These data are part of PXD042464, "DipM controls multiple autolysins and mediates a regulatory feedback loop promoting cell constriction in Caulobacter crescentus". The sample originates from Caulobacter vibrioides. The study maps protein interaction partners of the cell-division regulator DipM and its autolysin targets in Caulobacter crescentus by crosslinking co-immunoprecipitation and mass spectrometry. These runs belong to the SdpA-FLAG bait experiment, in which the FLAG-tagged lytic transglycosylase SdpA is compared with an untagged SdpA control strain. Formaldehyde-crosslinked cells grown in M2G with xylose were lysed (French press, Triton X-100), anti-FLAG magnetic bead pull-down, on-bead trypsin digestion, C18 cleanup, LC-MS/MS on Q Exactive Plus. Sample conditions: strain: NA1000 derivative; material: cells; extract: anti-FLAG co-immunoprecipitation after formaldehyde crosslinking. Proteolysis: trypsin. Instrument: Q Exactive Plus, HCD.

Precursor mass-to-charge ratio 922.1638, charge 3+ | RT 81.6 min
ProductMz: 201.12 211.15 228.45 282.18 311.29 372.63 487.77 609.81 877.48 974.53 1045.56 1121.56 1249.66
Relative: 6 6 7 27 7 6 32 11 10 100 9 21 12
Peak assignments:
  201.12 b2
  211.15 PI internal
  282.18 PIA internal
  487.77 y10++
  877.48 y9
  974.53 y10
  1045.56 y11
  1121.56 b12
  1249.66 y13
Potential peptides: {"VTSGGFAPSLGFPIAIGFAPPAYAAVGTK": "60%", "something else": "40%"}